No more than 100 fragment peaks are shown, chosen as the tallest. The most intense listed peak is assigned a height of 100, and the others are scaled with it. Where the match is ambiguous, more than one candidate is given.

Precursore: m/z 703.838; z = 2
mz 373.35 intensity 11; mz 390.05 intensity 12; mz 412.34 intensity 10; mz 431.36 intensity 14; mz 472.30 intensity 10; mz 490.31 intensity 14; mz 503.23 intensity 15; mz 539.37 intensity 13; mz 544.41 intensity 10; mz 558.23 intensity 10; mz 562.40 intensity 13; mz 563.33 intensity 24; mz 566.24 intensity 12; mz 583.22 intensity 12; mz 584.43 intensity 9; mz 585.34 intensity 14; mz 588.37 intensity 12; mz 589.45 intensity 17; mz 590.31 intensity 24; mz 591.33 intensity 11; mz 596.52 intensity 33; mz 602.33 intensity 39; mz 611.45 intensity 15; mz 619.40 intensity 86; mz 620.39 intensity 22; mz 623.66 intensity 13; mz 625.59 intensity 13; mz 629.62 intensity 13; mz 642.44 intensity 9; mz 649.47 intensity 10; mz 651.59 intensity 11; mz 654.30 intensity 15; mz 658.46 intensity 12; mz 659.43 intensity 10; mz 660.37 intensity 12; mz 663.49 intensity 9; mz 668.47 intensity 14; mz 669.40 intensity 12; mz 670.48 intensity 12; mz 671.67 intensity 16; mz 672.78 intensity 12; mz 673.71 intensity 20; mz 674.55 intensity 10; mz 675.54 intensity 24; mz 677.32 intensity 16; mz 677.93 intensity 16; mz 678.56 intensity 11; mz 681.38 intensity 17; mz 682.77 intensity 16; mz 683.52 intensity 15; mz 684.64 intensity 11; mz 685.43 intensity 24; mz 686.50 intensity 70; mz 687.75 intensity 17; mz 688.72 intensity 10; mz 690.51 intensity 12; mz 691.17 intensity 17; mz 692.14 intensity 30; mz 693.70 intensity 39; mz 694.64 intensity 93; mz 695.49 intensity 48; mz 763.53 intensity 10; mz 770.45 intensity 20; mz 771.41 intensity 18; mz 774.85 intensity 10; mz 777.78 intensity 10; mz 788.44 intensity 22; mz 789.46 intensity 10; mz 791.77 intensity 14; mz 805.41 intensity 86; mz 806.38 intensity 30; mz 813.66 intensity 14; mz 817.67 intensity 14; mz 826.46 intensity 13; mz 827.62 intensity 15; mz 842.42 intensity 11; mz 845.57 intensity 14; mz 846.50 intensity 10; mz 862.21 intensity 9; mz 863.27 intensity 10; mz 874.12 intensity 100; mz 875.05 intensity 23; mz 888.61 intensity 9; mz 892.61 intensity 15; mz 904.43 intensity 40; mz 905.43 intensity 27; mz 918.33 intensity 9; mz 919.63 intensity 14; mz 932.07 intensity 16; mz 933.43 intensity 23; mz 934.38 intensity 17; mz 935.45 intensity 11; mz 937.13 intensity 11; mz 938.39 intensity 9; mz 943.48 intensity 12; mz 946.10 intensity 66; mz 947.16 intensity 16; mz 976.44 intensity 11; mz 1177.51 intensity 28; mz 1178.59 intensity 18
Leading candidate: TQC[+57.0215]IVWGMQQR
Certainty: 99%
Close rivals: none in contention
PTMs: carbamidomethylation on C3
Theoretical neutral mass: 1405.6595 Da
Share of listed intensity explained: 29%
Bonds covered: 6 of 10
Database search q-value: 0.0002
Measured neutral mass: 1405.661 Da
Order taken from the database: T1-Q2, C3-I4, Q9-R11
Annotation: 431.36 (y(3)), 503.23 (b(4)), 562.40 (y(4)), 585.34 (b(5)-NH3), 602.33 (b(5)), 619.40 (y(5)), 620.39 (y(5) 13C), 694.64 (parent-H2O^2), 788.44 (b(6)), 789.46 (b(6) 13C), 805.41 (y(6)), 806.38 (y(6) 13C), 904.43 (y(7)), 905.43 (y(7) 13C), 976.44 (b(8)), 1177.51 (y(9)), 1178.59 (y(9) 13C)

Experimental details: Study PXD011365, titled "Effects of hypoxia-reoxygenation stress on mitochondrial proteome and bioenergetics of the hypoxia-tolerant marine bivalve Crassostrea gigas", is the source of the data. Sampled organism(s): Magallana gigas. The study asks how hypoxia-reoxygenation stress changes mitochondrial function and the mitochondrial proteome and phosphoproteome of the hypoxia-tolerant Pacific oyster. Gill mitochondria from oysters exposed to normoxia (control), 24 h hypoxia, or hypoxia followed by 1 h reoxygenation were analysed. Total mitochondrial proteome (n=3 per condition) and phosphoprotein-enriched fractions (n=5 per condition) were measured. Experimental condition: material: gill mitochondria; extract: phosphoprotein-enriched mitochondrial proteins. Cleavage enzyme: trypsin. MS/MS fragmentation: CID. MS2 resolution: low (0.5 m/z tolerance).